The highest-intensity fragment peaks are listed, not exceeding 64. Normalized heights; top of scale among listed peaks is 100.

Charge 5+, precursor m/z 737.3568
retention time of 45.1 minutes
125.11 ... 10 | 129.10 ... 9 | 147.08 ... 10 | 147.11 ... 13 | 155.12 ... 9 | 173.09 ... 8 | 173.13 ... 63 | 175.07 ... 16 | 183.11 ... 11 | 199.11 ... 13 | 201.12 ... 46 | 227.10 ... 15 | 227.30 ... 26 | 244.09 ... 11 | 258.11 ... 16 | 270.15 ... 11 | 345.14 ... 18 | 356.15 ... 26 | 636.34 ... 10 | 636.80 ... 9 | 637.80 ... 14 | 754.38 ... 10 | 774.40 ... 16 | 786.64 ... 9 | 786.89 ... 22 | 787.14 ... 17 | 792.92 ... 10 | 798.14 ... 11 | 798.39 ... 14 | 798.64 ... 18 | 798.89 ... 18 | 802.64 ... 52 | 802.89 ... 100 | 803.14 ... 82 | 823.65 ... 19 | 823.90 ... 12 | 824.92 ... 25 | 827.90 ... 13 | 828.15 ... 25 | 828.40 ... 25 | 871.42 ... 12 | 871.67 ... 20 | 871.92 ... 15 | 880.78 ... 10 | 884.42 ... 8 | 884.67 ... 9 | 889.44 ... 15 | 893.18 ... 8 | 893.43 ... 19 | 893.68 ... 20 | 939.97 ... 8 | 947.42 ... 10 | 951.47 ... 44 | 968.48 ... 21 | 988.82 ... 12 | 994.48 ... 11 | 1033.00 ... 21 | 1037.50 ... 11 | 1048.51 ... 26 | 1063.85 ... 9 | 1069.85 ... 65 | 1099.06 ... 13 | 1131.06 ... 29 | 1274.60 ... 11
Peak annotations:
129.10	y1-H2O
147.11	y1
173.13	a2
183.11	b2-H2O
201.12	b2
270.15	b3-H2O
356.15	int(PEE)
636.34	y6
754.38	y22^3
774.40	y15^2
792.92	y16-CH4SO^2
824.92	y16^2
880.78	y25^3
889.44	y17^2
939.97	y18^2
951.47	y27^3
968.48	y19^2
994.48	y28^3
1033.00	y20^2
1037.50	y29^3
1069.85	y30^3
1099.06	y22-CH4SO^2
1131.06	y22^2
Proposed peptide: LSSSTPEEPDHNKPVEGTETATRPATNAELM(ox)ASAK [highly likely, 90%]
Monoisotopic mass: 3681.7428 Da | Precursor error: +1.3 ppm | Matched intensity: 39% | Bond coverage: 15 of 34 | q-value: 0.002 | Observed mass: 3681.748 Da | Order not shown by the fragments: L1-S2, S3-T5, P9-D10, H11-K13, P14-V15, A21-E29, L30-A34

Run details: This sample is of Arabidopsis thaliana origin. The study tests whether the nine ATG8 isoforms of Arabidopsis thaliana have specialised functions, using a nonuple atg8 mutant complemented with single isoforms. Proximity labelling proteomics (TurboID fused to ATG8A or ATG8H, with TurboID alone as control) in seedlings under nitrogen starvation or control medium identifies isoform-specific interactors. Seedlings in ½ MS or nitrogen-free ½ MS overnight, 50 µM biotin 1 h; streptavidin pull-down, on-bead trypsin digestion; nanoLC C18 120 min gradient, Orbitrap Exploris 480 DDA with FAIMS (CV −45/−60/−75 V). Recorded for this sample: strain: Col-0; material: seedlings, 7-day-old; extract: streptavidin pull-down of biotinylated proteins, on-bead trypsin digest. For digestion, trypsin was used. The mass spectrometer used was Orbitrap Exploris 480, with HCD as the fragmentation method.